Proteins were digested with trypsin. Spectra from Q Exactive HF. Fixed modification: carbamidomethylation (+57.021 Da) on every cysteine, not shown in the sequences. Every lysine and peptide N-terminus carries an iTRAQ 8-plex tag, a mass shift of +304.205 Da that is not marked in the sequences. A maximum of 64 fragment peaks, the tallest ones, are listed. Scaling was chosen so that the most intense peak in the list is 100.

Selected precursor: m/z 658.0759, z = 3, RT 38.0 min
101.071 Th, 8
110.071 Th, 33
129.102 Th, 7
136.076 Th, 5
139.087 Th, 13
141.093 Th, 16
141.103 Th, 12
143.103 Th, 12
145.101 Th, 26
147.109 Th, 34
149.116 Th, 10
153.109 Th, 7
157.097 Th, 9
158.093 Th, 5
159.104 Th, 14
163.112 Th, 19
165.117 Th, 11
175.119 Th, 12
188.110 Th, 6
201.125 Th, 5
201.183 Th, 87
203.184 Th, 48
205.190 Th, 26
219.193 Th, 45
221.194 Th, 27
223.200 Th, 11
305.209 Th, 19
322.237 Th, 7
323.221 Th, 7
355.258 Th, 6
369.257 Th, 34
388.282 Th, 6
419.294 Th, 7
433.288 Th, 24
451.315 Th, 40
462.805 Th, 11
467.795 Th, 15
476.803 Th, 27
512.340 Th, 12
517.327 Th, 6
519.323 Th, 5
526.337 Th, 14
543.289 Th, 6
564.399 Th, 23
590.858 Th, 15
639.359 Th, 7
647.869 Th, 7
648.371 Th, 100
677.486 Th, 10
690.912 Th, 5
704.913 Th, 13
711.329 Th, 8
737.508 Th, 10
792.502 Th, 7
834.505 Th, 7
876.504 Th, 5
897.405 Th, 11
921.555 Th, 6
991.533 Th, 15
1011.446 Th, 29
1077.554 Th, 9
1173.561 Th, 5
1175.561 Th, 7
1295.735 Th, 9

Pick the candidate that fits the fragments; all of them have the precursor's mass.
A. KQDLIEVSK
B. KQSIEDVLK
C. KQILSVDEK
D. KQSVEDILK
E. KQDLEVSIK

Choice D, KQSVEDILK.

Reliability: 99%
Peak identities: y(1) = 451.315 | y(2) = 564.399 | y(3) = 677.486 | y(4) = 792.502 | y(5) = 921.555 | b(1) = 737.508 | b(1)²⁺ = 369.257 | b(2)²⁺ = 433.288 | b(3)²⁺ = 476.803 | b(4)²⁺ = 526.337 | b(5)²⁺ = 590.858 | b(6) = 1295.735 | b(6)²⁺ = 648.371 | b(7)²⁺ = 704.913 | b(3)-H2O²⁺ = 467.795 | b(4)-H2O²⁺ = 517.327 | imm. Q = 101.071 | tag ion = 305.209